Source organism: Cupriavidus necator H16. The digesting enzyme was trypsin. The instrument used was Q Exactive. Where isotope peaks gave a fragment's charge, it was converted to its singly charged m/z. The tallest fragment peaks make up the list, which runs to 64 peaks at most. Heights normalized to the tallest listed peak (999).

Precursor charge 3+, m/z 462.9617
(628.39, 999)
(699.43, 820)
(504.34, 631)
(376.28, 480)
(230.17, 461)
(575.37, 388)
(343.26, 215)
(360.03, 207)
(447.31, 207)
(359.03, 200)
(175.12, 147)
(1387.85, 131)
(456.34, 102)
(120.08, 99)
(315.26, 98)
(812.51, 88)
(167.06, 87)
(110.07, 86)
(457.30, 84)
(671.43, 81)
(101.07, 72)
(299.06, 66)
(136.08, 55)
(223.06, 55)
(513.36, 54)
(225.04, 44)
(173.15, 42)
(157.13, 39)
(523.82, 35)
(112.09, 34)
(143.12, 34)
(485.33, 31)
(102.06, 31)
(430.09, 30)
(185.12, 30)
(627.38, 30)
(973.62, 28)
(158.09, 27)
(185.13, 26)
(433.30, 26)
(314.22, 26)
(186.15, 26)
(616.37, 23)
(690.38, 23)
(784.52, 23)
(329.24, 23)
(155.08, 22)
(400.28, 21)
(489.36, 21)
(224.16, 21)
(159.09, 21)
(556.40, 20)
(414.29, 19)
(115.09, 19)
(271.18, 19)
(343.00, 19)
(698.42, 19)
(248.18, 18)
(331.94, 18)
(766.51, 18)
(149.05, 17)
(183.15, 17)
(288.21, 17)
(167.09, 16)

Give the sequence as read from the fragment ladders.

The precursor has m/z 462.9617 and charge 3+, which gives a neutral mass of 1385.863 Da.

y ladder from the C-terminus, baseline water + proton = 19.018:
y1 376.28: +357.26 = K(+229.16)
y2 447.31: +71.03 = A
y3 504.34: +57.03 = G
y4 575.37: +71.03 = A
The whole peptide (MH+) lies 811.50 above the last y ion, matching a gap, left open

b series, reading in from the N-terminus, initial value a proton (1.007):
b1 343.26: +342.25 = L/I with the terminal +229.16
b2 456.34: +113.08 = L/I
b3 513.36: +57.02 = G
b4 628.39: +115.03 = D
b5 699.43: +71.04 = A
b6 812.51: +113.08 = L/I

Sequence matched: [TMT6plex]-IIGDAIAGAK[TMT6plex] (theoretical mass 1385.865 Da). These steps cannot tell L from I.

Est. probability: 99%
Peak identities: 376.28 y1 +K[TMT6plex]; 447.31 y2 +A; 224.16 y2²⁺; 504.34 y3 +G; 575.37 y4 +A; 343.26 b1 +[TMT6plex]-I; 456.34 b2 +I; 513.36 b3 +G; 628.39 b4 +D; 699.43 b5 +A; 812.51 b6 +I; 671.43 y5-NH3; 315.26 a1; 784.52 a6; 157.13 internal-AI-CO; 185.13 internal-AI; 230.17 whole tag